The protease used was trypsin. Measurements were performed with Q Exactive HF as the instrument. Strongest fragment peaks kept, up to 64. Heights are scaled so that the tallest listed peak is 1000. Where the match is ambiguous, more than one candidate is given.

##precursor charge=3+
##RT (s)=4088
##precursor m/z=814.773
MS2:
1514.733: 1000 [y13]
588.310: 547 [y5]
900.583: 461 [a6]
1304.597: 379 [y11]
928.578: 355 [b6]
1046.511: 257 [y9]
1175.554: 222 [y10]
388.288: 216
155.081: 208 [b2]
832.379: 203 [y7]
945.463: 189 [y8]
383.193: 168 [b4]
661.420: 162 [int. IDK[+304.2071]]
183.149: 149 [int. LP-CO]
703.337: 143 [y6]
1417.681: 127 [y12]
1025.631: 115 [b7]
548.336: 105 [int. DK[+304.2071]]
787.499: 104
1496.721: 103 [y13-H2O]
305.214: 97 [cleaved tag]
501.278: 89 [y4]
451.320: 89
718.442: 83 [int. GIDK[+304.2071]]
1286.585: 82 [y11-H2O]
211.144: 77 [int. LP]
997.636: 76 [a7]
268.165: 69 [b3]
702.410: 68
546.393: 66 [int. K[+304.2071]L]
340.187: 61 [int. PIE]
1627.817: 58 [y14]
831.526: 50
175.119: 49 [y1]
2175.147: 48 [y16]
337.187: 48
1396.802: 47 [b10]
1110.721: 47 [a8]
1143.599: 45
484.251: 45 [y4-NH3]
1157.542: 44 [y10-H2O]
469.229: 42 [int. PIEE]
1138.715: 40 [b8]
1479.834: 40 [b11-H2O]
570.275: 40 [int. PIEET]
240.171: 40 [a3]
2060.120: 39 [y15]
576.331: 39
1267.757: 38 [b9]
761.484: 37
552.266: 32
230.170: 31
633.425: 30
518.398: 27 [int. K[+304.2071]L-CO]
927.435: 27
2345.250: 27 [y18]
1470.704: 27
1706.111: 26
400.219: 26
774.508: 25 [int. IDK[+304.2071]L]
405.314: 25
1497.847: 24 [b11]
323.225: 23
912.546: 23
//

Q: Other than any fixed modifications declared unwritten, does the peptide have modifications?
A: Yes, the peptide carries a TMTpro tag on K5.

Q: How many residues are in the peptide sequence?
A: It contains 19 residues.

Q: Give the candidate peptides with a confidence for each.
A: PGIDK[+304.2071]LPIEETLEDSPQTR
Chance of being right: 99%
Lower-ranked matches: nothing close